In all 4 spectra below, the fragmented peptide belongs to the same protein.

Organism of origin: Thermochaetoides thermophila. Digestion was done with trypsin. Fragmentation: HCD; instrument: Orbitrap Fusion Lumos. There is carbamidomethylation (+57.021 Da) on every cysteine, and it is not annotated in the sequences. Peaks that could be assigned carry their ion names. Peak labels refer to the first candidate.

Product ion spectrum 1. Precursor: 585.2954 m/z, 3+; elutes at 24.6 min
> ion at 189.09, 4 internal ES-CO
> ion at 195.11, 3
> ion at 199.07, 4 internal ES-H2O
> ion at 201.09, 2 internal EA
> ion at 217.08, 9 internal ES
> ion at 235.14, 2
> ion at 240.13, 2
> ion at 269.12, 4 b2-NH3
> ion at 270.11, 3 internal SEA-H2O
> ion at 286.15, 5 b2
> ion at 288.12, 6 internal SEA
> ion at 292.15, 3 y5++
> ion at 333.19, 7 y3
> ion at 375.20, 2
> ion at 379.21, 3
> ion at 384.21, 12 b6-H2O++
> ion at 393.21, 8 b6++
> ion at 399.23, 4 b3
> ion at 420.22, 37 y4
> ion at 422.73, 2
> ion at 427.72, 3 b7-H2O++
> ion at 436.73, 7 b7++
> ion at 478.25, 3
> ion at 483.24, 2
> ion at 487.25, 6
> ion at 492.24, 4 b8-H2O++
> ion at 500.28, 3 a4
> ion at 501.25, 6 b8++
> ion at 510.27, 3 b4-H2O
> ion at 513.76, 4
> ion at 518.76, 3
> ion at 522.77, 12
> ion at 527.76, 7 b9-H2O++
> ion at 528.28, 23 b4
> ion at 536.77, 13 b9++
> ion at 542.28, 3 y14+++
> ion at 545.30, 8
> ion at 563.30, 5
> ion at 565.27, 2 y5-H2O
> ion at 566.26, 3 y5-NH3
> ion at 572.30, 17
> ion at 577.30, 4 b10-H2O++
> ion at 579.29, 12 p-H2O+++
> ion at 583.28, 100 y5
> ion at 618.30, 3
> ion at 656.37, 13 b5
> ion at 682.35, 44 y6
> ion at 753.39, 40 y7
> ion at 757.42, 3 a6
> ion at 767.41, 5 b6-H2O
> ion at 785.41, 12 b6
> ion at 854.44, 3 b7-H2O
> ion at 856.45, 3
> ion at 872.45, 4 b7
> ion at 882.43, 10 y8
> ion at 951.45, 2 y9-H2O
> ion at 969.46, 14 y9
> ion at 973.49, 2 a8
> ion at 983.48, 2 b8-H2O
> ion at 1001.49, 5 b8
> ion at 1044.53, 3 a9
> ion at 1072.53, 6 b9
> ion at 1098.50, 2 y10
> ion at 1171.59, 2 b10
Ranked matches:
- ERIEKESEAVYSSAR (confidence 99%)

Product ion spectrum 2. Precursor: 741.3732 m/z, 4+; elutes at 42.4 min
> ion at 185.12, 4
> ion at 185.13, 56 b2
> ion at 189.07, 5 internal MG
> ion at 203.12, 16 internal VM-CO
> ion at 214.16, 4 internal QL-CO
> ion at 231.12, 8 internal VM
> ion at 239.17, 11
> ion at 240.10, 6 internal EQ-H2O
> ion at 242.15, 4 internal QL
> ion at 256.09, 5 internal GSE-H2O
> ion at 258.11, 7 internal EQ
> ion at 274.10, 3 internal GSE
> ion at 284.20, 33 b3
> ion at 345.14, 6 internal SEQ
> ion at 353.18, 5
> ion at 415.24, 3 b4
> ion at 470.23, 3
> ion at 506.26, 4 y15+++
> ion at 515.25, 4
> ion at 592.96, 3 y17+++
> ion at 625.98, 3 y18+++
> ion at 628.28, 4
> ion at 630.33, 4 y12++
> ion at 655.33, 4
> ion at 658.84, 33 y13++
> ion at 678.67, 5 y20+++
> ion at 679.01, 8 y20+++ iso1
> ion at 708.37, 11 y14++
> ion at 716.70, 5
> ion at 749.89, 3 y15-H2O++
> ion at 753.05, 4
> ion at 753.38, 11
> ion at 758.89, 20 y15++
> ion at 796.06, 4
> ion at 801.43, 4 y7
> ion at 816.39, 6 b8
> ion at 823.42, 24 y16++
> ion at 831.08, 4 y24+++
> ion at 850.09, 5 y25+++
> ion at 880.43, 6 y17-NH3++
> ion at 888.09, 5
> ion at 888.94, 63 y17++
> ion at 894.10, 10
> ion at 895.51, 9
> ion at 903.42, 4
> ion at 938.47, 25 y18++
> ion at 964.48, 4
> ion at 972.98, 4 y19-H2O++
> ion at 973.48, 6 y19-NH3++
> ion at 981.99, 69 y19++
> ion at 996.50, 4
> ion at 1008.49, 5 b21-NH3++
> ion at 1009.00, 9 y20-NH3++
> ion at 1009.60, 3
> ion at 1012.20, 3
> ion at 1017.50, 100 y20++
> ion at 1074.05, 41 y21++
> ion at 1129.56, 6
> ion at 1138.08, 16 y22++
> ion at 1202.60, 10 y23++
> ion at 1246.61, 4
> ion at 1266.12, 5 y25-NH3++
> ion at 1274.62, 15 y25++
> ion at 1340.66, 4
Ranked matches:
- IAVMGSEQLASVMETVGSGKGENGGLRER (confidence 99%)

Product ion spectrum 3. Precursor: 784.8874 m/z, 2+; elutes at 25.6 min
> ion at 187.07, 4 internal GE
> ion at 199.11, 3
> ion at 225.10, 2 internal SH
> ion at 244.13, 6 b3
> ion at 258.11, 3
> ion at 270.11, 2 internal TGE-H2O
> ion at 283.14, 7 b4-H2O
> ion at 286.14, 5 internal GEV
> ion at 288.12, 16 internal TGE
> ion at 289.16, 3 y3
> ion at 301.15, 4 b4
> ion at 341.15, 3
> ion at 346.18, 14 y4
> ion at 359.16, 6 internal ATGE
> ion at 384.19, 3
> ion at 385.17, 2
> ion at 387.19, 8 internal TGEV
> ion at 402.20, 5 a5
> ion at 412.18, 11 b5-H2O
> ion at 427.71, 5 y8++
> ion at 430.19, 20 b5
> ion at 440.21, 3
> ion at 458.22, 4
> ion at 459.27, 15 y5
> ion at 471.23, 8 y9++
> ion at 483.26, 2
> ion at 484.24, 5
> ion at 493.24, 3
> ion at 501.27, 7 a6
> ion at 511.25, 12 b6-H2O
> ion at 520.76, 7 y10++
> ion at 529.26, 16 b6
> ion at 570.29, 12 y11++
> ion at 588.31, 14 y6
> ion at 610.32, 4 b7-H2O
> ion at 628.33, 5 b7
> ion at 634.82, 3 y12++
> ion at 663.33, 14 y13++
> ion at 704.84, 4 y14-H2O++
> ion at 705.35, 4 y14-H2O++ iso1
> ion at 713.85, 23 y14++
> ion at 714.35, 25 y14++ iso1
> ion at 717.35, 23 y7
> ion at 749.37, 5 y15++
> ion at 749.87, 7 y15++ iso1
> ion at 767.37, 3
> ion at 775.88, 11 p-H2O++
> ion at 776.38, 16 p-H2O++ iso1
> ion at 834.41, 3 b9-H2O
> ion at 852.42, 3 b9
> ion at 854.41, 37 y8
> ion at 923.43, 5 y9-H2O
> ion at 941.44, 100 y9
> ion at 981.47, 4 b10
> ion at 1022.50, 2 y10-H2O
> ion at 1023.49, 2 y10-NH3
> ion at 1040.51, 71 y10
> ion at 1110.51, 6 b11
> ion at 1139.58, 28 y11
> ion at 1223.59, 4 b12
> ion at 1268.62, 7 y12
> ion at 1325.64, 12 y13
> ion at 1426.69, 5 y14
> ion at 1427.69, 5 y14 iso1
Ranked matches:
- AATGEVVSHEELGGGR (confidence 99%)

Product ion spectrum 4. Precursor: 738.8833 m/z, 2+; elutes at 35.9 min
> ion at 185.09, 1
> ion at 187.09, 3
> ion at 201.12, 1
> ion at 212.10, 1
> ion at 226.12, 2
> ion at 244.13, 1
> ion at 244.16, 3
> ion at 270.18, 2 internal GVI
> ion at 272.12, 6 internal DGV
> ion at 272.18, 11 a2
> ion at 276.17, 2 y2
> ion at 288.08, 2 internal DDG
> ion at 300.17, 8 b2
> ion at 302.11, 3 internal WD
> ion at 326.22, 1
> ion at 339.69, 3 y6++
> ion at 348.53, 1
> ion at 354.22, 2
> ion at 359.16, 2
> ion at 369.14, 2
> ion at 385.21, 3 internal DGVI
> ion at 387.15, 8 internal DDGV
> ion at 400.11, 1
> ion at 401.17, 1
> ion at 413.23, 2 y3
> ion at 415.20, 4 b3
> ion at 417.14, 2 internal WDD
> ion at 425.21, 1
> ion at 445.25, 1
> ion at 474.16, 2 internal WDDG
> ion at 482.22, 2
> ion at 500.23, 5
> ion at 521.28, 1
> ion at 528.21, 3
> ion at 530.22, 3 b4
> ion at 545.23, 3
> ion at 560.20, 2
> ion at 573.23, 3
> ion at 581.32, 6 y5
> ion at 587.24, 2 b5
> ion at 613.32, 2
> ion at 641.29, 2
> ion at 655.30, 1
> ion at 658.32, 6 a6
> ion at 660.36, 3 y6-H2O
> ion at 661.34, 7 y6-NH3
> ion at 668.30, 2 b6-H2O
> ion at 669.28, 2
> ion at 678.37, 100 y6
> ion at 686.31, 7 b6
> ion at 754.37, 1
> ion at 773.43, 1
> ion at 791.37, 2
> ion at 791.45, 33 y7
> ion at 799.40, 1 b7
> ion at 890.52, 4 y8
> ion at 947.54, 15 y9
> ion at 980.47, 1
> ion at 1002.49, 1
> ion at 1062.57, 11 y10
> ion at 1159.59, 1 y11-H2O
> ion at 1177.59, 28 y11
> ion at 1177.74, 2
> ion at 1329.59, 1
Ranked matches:
- LWDDGVIPPAHTR (confidence 99%)

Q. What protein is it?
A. methylcrotonoyl-CoA carboxylase (CTHT_0013320, G0S1E6, Chaetomium thermophilum).

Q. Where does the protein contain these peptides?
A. AATGEVVSHEELGGGR (308-323), IAVMGSEQLASVMETVGSGKGENGGLRER (530-558), ERIEKESEAVYSSAR (557-571), LWDDGVIPPAHTR (572-584).

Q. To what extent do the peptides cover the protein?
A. Coverage by residue: 71 of 613 (12%).